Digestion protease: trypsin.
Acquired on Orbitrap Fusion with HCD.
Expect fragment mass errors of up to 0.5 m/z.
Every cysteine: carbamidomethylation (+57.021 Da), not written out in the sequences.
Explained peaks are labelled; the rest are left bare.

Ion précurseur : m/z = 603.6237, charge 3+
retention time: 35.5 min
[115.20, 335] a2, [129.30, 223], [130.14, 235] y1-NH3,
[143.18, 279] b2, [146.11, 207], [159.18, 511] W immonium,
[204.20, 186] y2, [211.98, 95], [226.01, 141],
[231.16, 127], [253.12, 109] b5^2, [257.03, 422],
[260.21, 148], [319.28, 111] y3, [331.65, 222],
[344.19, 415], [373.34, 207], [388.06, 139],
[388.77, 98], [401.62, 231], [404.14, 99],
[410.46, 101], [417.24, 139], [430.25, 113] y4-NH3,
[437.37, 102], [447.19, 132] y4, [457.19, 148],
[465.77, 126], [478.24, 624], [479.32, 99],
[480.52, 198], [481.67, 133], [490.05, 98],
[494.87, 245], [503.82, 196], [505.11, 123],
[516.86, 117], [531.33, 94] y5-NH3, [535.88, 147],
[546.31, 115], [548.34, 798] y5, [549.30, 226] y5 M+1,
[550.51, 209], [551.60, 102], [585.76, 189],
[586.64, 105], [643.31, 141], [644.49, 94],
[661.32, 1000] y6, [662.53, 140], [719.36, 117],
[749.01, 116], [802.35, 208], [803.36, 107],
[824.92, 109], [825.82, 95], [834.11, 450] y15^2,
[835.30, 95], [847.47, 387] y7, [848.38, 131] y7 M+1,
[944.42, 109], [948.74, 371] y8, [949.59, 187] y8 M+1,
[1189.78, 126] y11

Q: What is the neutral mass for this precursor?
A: Applying (m/z − 1.00728) × 3 yields 1807.849 Da.

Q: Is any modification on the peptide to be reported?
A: None.

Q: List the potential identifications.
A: {"AAPQHDPSGTWLTQDGK": 0.99}

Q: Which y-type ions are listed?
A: y2, y3, y4, y5, y6, y7, y8, y11 and y15.

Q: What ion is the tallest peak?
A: m/z 661.32, ion y6, the last 6 residues (LTQDGK), charge 1+.

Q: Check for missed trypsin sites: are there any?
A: Missed cleavages: none.